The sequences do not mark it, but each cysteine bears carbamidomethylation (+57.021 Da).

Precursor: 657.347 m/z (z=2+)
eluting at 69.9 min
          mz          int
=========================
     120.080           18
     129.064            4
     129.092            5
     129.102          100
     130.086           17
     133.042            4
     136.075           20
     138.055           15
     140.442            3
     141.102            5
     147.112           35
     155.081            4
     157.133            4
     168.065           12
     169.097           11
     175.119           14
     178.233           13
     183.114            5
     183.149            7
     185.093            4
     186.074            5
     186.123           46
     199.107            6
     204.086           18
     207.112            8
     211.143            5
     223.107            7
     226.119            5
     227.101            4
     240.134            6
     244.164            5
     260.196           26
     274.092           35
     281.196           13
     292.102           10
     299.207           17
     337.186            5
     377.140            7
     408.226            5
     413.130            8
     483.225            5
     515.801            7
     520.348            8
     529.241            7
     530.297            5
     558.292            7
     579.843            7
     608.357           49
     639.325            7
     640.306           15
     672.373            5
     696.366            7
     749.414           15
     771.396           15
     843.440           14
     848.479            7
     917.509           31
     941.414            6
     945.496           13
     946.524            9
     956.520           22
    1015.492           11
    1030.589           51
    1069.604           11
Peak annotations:
- 147.112: y1
- 260.196: y2
- 520.348: y4
- 749.414: y6
- 848.479: y7
- 1015.492: y8
- 186.123: b2
- 299.207: b3
- 941.414: b8
- 129.102: y1-H2O
- 130.086: y1-NH3
- 917.509: y8-H3PO4
- 1030.589: y9-H3PO4
- 515.801: y9-H3PO4^2+
- 579.843: y10-H3PO4^2+
- 169.097: b2-NH3
- 281.196: b3-H2O
- 696.366: b7-H3PO4
- 843.440: b8-H3PO4
- 956.520: b9-H3PO4
- 1069.604: b10-H3PO4
- 608.357: p-H3PO4^2+
- 120.080: Imm-F
Interpretation: GKIS[Phospho]VNDFIIK
Assignment confidence: 0.99
Elemental formula: C57H97N14O19P
Calculated mass: 1312.6792 Da
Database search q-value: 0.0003
Protein: Dihydrolipoyllysine-residue acetyltransferase component of pyruvate dehydrogenase complex, mitochondrial (Dlat, Q8BMF4)
Species: Mus musculus
Order not shown by the fragments: G1-K2, N6-D7

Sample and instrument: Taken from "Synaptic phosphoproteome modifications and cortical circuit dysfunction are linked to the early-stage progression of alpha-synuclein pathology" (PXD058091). The specimen is from Mus musculus. Protease for the digest: trypsin. Note that the data were acquired on Orbitrap Fusion Lumos with HCD fragmentation.